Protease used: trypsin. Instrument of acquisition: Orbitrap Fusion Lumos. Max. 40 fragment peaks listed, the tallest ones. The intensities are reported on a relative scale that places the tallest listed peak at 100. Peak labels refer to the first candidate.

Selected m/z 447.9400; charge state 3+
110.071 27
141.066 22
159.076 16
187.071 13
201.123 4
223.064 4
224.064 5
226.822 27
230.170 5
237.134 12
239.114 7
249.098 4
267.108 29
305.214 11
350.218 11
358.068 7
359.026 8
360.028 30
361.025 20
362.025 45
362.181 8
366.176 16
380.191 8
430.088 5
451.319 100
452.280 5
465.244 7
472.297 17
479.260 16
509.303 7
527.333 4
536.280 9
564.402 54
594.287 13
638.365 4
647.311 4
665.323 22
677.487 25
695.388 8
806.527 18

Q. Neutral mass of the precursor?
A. Mass (neutral) 1340.798 Da, computed as (m/z − 1.00728) × 3.

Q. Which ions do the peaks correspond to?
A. 451.32 (y1), 564.40 (y2), 677.49 (y3), 806.53 (y4), 472.30 (y5^2), 187.07 (b2), 536.28 (b5), 665.32 (b6), 647.31 (b6-H2O), 159.08 (a2), 237.13 (int. VH), 239.11 (int. HE-CO), 249.10 (int. HE-H2O), 267.11 (int. HE), 350.22 (int. LVH), 362.18 (int. HEI-H2O), 366.18 (int. VHE), 380.19 (int. HEI), 465.24 (int. DLVH), 479.26 (int. LVHE), 110.07 (imm. H), 305.21 (tag ion)

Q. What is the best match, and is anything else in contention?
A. ADLVHEILK[TMTpro] (99%)

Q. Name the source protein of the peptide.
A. ABC transporter, substrate binding protein (appA, Q6ML31), residues 510 to 518.

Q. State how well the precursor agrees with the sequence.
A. Against the calculated m/z of 447.9402, the error is -0.5 ppm.

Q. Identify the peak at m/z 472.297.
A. The peak at m/z 472.297 is the ion y5^2, which here means the last 5 residues (HEILK), charge 2+.

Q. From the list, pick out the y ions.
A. y1, y2, y3, y4 and y5.